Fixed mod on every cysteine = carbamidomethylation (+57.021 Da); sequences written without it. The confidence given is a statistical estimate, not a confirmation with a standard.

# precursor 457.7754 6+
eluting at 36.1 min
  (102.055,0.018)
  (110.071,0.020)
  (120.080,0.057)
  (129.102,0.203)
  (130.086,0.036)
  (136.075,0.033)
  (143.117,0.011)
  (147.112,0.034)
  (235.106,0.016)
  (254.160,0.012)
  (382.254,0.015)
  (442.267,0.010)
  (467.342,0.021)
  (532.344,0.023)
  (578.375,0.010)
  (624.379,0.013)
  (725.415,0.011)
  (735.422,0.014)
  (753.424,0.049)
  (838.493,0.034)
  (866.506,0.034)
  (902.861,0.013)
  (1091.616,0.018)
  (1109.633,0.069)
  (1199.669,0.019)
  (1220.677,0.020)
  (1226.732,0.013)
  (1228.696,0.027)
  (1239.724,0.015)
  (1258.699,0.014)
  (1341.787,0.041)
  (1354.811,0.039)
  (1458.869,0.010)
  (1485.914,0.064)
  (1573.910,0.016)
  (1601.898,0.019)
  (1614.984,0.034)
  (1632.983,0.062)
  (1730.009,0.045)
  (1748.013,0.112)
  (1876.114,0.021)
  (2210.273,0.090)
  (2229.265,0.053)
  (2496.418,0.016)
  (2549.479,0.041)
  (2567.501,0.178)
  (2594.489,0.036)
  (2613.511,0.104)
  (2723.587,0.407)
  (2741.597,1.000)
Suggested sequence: PRKIEEIKDFLLTARRKDAKSVK (confidence 0.99)
PTMs: none
Mass error: +0.4 ppm
Bonds covered: 11 of 22
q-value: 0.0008
Source protein: Large ribosomal subunit protein eL38 (Rpl38, Q9JJI8)
Protein positions: 2-24
Neutral mass: 2740.609 Da
Residues whose order the peaks leave open: P1-R2, I4-E5, L11-D18, A19-S21
Assignments:
p 2741.597
y1-H2O 129.102
y15 1748.013
b18 2210.273
b9 1109.633
y13 1485.914
y14 1632.983
Imm-F 120.080
y19-H2O 2229.265
b6 753.424
y15-H2O 1730.009
y12-H2O 1354.811
y1-NH3 130.086
b7 866.506
y1 147.112
y14-H2O 1614.984
y5 532.344
y16 1876.114
b9-H2O 1091.616
Imm-E 102.055
b21 2496.418
b21-H2O++ 1239.724
b3 382.254
b5 624.379
b2 254.160

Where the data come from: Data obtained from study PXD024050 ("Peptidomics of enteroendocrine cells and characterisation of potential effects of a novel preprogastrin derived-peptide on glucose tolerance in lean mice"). Taxonomy: Mus musculus. Undigested sample; no protease applied. Measurements were performed with Q Exactive as the instrument.